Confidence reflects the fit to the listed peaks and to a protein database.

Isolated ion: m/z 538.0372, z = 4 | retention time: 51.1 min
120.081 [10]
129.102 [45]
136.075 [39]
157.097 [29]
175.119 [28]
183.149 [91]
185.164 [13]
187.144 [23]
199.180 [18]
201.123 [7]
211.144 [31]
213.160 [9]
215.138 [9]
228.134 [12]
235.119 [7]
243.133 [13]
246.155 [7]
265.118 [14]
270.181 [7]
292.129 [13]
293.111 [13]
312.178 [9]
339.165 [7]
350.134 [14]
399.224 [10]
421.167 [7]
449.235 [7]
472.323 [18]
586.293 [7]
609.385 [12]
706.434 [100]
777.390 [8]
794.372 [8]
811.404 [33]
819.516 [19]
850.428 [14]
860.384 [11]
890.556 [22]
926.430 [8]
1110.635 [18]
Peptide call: (carb)-LLEVQVATGGVIDPQHHHR, 90%
Theoretical neutral mass: 2148.1188 Da; Matched intensity: 25%; Bond coverage: 9 of 18; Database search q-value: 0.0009; Source protein: Epiplakin (EPPK1, P58107); Residues: 2006-2024; Organism: Homo sapiens; Residues the ladder does not order: V4-I12, P14-Q15
Annotation: 129.102 a(1), 157.097 b(1), 175.119 y(1), 270.181 b(2), 312.178 y(2), 399.224 b(3), 449.235 y(3), 586.293 y(4), 794.372 y(6)-NH3, 811.404 y(6), 926.430 y(7)

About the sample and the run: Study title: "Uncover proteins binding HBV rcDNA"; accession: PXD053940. The sample was prepared from Homo sapiens. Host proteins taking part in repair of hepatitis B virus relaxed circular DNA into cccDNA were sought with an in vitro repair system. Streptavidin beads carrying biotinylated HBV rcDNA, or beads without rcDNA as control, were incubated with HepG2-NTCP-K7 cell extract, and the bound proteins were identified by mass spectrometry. Sample details: strain: HepG2-NTCP-K7; material: cell extract; time: 5 min; extract: streptavidin bead pull-down, urea elution. The digestion used trypsin. The mass spectrometer used was Orbitrap Exploris 480, with HCD as the fragmentation method.